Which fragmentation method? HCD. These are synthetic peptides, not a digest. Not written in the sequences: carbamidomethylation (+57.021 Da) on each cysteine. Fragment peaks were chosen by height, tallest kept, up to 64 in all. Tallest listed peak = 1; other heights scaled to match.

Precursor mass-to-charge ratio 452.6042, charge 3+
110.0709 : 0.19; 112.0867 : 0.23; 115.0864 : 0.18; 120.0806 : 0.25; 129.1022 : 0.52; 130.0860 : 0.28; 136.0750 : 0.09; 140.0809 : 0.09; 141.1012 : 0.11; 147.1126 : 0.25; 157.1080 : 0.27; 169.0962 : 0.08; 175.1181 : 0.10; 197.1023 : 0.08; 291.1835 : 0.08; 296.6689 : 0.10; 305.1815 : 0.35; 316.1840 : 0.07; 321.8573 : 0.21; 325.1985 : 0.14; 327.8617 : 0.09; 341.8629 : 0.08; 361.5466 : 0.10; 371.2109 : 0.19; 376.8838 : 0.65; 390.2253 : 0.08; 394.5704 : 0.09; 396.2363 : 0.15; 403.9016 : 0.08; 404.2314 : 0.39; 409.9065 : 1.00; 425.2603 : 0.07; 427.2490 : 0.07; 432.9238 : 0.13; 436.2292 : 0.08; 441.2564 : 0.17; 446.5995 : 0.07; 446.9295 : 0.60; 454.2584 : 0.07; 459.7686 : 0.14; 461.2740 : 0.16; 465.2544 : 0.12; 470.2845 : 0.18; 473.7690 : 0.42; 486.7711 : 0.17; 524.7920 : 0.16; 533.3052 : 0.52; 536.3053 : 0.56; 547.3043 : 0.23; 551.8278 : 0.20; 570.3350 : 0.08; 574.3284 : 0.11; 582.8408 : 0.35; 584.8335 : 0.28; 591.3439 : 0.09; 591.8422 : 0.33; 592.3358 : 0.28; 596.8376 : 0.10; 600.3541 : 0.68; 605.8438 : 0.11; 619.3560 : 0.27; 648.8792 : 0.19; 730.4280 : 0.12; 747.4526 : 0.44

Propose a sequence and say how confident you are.
RPAAGRPTRFVK (99%)

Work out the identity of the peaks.
600.35: y11^2, 446.93: parent-NH3^3, 129.10: y1-H2O, 747.45: y6, 473.77: b9-NH3^2, 404.23: b8^2, 305.18: b6^2, 591.84: y11-NH3^2, 592.34: b6-NH3, 130.09: y1-NH3, 120.08: imm F, 147.11: y1, 547.30: b10-NH3^2, 112.09: imm R-NH3, 551.83: y10^2, 396.24: b4, 325.20: b3, 730.43: y6-NH3, 296.67: b6-NH3^2, 596.84: b11-NH3^2, 591.34: b6-H2O, 436.23: b5-NH3, 446.60: parent-H2O^3

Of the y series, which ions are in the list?
y1, y6, y10 and y11.

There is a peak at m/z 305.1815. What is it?
m/z 305.1815 is identified as b6^2, representing the first 6 residues (RPAAGR), charge 2+.

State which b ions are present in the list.
b3, b4, b6 and b8.

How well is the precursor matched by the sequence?
Compared with the calculated m/z (452.6055), the error amounts to -2.8 ppm.